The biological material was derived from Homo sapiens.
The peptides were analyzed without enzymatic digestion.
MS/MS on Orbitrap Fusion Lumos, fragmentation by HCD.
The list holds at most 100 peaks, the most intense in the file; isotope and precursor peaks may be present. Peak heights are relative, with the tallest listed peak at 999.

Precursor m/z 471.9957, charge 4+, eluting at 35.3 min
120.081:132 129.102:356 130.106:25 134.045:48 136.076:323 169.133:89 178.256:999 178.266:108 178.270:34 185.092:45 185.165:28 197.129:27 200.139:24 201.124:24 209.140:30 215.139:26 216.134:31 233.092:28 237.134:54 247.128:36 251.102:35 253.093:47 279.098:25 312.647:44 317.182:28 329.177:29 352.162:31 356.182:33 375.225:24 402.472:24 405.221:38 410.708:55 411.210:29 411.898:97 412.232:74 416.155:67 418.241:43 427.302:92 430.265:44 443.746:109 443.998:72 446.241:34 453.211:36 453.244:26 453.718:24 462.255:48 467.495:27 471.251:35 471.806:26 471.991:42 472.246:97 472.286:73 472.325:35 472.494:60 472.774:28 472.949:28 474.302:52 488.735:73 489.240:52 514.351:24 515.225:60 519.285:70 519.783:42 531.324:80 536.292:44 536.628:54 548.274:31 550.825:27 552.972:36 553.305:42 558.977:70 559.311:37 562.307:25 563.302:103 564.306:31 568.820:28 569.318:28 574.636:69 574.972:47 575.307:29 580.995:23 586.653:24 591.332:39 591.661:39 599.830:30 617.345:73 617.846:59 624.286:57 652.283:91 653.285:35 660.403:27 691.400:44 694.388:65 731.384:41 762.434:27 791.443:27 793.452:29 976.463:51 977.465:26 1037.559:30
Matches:
1) YDHVHPVGAFAKTSKID - 99%
Precursor mass error: +0.4 ppm; Cleavages seen: 16 of 16; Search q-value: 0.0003; From protein: CYFIP-related Rac1 interactor B (CYRIB, Q9NUQ9); Position in protein: 264-280; Protein's organism: Homo sapiens; Neutral mass: 1883.954 Da
Peak assignments:
m/z 120.081: Imm-F
m/z 134.045: y1
m/z 136.076: Imm-Y
m/z 247.128: y2
m/z 251.102: a2
m/z 279.098: b2
m/z 317.182: int. KTS
m/z 352.162: int. DHV
m/z 375.225: y3
m/z 402.472: y15^4
m/z 411.898: y12^3
m/z 412.232: y12^3+i
m/z 416.155: b3
m/z 430.265: int. TSKI
m/z 453.211: b8^2
m/z 462.255: y4
m/z 467.495: p-18^4
m/z 471.991: p^4
m/z 488.735: b9^2
m/z 489.240: b9^2+i
m/z 515.225: b4
m/z 519.285: y10^2
m/z 519.783: y10^2+i
m/z 536.292: y15^3
m/z 536.628: y15^3+i
m/z 563.302: y5
m/z 564.306: y5+i
m/z 568.820: y11^2
m/z 569.318: y11^2+i
m/z 574.636: y16^3
m/z 574.972: y16^3+i
m/z 575.307: y16^3+2i
m/z 617.345: y12^2
m/z 617.846: y12^2+i
m/z 624.286: a5
m/z 652.283: b5
m/z 653.285: b5+i
m/z 691.400: y6
m/z 762.434: y7
m/z 976.463: b9
m/z 977.465: b9+i
m/z 1037.559: y10
Looks chimeric with: DPEEIRPKEVYLDRK (4+, m/z 472.50): y3 418.241, y4 531.324, y5 694.388, y6 793.452